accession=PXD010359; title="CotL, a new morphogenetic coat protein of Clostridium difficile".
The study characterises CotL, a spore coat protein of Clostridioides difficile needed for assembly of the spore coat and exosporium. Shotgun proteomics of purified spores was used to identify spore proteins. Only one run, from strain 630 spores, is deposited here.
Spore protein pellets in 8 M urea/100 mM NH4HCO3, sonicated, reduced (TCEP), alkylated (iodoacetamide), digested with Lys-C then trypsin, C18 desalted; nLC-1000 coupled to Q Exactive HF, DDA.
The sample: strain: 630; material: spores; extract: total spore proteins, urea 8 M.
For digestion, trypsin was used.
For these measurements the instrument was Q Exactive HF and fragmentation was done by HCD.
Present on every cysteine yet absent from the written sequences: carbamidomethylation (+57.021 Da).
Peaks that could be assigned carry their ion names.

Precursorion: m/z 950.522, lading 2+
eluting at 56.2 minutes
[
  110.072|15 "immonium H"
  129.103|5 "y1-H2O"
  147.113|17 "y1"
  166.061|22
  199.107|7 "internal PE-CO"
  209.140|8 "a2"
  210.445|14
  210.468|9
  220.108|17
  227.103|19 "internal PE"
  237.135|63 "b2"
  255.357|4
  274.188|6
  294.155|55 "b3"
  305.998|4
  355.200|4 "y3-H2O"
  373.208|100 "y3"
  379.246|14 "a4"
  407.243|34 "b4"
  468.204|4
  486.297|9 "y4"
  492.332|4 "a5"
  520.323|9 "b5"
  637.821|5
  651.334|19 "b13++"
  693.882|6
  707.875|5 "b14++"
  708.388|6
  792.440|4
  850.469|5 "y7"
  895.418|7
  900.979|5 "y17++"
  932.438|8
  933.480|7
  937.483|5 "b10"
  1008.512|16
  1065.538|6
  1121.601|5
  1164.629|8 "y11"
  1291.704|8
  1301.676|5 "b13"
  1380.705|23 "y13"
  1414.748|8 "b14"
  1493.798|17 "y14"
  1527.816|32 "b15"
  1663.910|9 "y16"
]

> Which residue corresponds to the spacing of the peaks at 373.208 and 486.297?
The spacing comes out at 113.089. That corresponds to leucine or isoleucine (L/I), residue mass 113.084.

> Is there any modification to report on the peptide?
Modifications to report: none.

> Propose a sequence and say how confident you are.
1) VHGIITDGGSIHNIIPEK (almost certain)